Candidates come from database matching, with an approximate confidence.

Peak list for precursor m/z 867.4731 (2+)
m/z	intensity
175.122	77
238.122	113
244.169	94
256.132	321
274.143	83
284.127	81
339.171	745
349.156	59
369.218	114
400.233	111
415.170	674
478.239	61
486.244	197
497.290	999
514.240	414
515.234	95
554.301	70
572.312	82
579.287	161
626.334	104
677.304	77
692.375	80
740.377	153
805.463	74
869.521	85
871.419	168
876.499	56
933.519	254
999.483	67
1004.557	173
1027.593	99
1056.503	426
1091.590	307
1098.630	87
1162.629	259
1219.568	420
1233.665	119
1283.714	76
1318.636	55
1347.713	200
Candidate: ATTINAASAGALITSM(ox)PK
Confidence: 0.99
Modified residues: oxidation on M16 | Error: +16.5 ppm | Backbone bonds with an ion: 13 of 17 | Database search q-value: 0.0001 | Residues the ladder does not order: A1-T3, S15-M16, P17-K18
Annotated peaks: 244.169 (y2), 256.132 (b3-H2O), 274.143 (b3), 369.218 (b4-H2O), 478.239 (y4), 554.301 (b6-H2O), 572.312 (b6), 579.287 (y5), 692.375 (y6), 805.463 (y7), 869.521 (y9-CH4SO), 876.499 (y8), 933.519 (y9), 1004.557 (y10), 1027.593 (y11-CH4SO), 1091.590 (y11), 1098.630 (y12-CH4SO), 1162.629 (y12), 1233.665 (y13), 1283.714 (y14-CH4SO), 1347.713 (y14)

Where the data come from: Conditions of this sample: material: bacterial cells; medium: meat simulation medium; time: exponential growth phase. Proteolysis: trypsin. Instrument: Q Exactive HF-X, HCD.